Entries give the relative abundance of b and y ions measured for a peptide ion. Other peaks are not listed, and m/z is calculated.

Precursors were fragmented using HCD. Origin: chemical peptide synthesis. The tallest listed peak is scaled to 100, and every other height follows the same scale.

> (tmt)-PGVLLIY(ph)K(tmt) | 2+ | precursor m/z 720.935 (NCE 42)
327.223 5 b1
376.276 91 y1
384.244 62 b2
483.313 100 b3
596.397 92 b4
619.305 52 y2
709.481 70 b5
732.389 35 y3
822.565 27 b6
845.474 28 y4
958.558 21 y5
1057.626 4 y6
1065.595 4 b7
1114.647 3 y7

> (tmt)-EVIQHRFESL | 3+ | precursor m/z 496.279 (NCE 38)
110.071 16 immonium H
132.102 21 y1
219.134 13 y2
359.213 50 b1
394.706 4 y6(2+)
418.745 3 b5(2+)
458.281 100 b2
496.796 20 b6(2+)
571.365 38 b3
634.851 28 b8(2+)
651.346 12 y5
678.367 7 b9(2+)
699.424 14 b4
788.405 21 y6
836.483 2 b5
916.464 8 y7

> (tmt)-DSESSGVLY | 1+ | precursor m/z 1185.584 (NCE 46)
182.081 3 y1
345.197 100 b1
432.229 40 b2
561.272 60 b3
648.304 43 b4
735.336 33 b5
792.357 18 b6

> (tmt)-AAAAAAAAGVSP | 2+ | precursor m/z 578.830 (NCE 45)
116.071 50 y1
203.103 38 y2
301.207 11 b1
372.244 19 b2
443.282 26 b3
514.319 60 b4
585.356 100 b5
656.393 83 b6
727.430 35 b7
798.467 16 b8
855.489 13 b9

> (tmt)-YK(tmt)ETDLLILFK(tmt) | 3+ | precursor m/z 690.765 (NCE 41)
375.749 1 b2(2+)
376.276 18 y1
393.234 3 b1
440.271 5 b3(2+)
490.794 3 b4(2+)
523.344 27 y2
548.308 100 b5(2+)
604.850 32 b6(2+)
636.428 23 y3
660.902 3 y9(2+)
661.392 24 b7(2+)
717.934 5 b8(2+)
749.512 10 y4
862.596 3 y5
975.680 2 y6
1095.609 8 b5
1208.693 3 b6
1321.777 3 b7

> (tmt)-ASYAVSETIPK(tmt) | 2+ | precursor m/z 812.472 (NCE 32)
301.207 11 b1
376.276 6 y1
388.239 10 b2
473.328 100 y2
551.303 13 b3
586.413 7 y3
622.340 24 b4
687.460 8 y4
721.408 23 b5
808.440 8 b6
816.503 5 y5
903.535 17 y6
937.483 13 b7
1002.603 7 y7
1038.531 25 b8
1073.640 6 y8
1151.615 19 b9
1236.704 3 y9
1323.736 4 y10

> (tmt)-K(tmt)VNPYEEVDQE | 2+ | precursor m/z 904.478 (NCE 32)
276.119 4 y2
391.146 3 y3
490.214 1 y4
530.831 21 b5(2+)
587.428 14 b1
595.353 52 b6(2+)
659.874 100 b7(2+)
686.497 8 b2
709.408 24 b8(2+)
766.922 64 b9(2+)
800.539 26 b3
830.951 10 b10(2+)
897.592 2 b4
1008.416 2 y8
1060.656 5 b5
1189.698 7 b6
1318.741 7 b7
1417.809 2 b8
1532.836 2 b9

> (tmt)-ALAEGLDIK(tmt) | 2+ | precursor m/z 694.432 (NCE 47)
301.207 100 b1
359.239 1 y4(2+)
376.276 34 y1
414.291 57 b2
485.328 32 b3
489.360 43 y2
604.387 8 y3
614.371 21 b4
671.393 17 b5
717.471 2 y4
774.492 6 y5
784.477 4 b6
899.504 17 b7
903.535 2 y6
974.572 2 y7

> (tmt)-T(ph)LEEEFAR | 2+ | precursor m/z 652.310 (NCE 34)
175.119 100 y1
246.156 12 y2
393.224 64 y3
411.184 41 b1
522.267 50 y4
524.268 4 b2
651.310 51 y5
653.311 17 b3
780.352 35 y6
782.353 16 b4
893.436 62 y7
911.396 27 b5
1058.464 11 b6
1129.502 5 b7

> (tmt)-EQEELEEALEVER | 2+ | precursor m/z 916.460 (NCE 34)
175.119 100 y1
304.162 10 y2
359.213 58 b1
403.230 36 y3
487.271 33 b2
532.273 11 y4
616.314 29 b3
645.357 8 y5
716.394 44 y6
745.357 53 b4
845.436 29 y7
858.441 40 b5
987.483 40 b6
1087.563 28 y9
1116.526 39 b7
1187.563 43 b8
1216.606 22 y10
1300.647 14 b9
1345.648 13 y11
1429.690 24 b10
1473.707 17 y12
1657.801 15 b12

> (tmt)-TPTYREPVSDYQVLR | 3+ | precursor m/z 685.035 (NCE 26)
175.119 35 y1
331.218 23 b1
387.271 2 y3
424.745 17 b5(2+)
489.266 43 b6(2+)
490.264 4 y8(2+)
515.330 2 y4
529.318 3 b3
538.790 5 y9(2+)
587.327 5 b8(2+)
630.843 2 b9(2+)
678.393 59 y5
688.356 100 b10(2+)
692.382 3 b4
769.888 6 b11(2+)
793.420 3 y6
833.917 24 b12(2+)
861.944 41 y14(2+)
880.452 13 y7
883.452 29 b13(2+)
939.994 27 b14(2+)
1076.573 22 y9
1205.616 9 y10

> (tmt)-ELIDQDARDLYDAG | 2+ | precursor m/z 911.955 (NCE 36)
147.076 3 y2
262.103 2 y3
359.213 88 b1
425.167 2 y4
472.297 60 b2
585.381 42 b3
585.819 11 b8(2+)
643.333 38 b9(2+)
699.875 8 b10(2+)
700.408 77 b4
781.407 11 b11(2+)
809.379 5 y7
828.466 11 b5
838.920 85 b12(2+)
874.439 5 b13(2+)
880.416 100 y8
943.493 62 b6
995.443 5 y9
1014.531 7 b7
1123.501 26 y10
1238.528 12 y11
1351.612 9 y12
1464.697 11 y13